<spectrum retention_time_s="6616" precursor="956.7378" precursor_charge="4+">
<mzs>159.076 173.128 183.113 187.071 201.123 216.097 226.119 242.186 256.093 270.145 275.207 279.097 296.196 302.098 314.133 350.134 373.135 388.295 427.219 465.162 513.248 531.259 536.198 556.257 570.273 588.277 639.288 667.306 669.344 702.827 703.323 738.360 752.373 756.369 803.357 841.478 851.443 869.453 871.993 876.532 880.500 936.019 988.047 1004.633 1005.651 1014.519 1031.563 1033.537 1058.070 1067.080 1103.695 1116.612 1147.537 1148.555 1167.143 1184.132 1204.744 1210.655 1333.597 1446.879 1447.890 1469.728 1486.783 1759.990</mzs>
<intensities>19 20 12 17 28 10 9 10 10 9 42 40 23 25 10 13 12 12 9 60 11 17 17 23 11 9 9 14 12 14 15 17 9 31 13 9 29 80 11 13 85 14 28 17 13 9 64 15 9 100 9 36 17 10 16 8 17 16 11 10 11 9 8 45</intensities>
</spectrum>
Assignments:
y2 +KK	275.207
y3 +I	388.295
y7	876.532
y8 +K	1004.633
y9 +V	1103.695
y10 +T	1204.744
y12 +LE	1446.879
y15 +PSE	1759.990
y15++	880.500
y17++ +SQ	988.047
y18++ +S	1031.563
y19++ +A	1067.080
y20++ +V	1116.612
y21++ +T	1167.143
y22++ +S	1210.655
b2 +VT	201.123
b5 +IGC(+57.02)	531.259
b6 +G	588.277
b8 +PA	756.369
b9 +I	869.453
b11 +YD	1147.537
b13 +AD	1333.597
y15-NH3++	871.993
y16-NH3++	936.019
y19-H2O++	1058.070
y27-NH3++	1469.728
b2-H2O	183.113
b3-H2O	296.196
b5-H2O	513.248
b6-H2O	570.273
b8-H2O	738.360
b9-H2O	851.443
b10-H2O	1014.519
a2	173.128
internal AS	159.076
internal DA	187.071
internal SQ	216.097
internal QP	226.119
internal IK	242.186
internal YD	279.097
internal DAD	302.098
internal PSE	314.133
internal YDA	350.134
internal DADA	373.135
internal PSEL	427.219
internal YDAD	465.162
internal PSELE	556.257
y12 isotope	1447.890
Proposed peptide: VTIGC(+57.02)GPAIYDADASTVASSQPSELETVKNNFLIKK [0.99]
Elemental formula: C167H271N43O57S
Matched intensity: 86%
Backbone bonds with an ion: 21 of 35
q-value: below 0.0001
Neutral mass: 3822.922 Da
Residues the ladder does not order: V1-T2, I3-C5, P7-A8, Y10-D11, A12-D13, S20-Q21, P22-E24, L25-E26, N30-L33

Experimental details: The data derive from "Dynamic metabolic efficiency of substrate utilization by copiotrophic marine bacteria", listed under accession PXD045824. The study's record names Alteromonas macleodii and Ruegeria pomeroyi DSS-3. Recorded for this sample: strain: DSS-3; material: cells; medium: acetate. The sample was digested using trypsin. What were the spectra measured on? Orbitrap Fusion.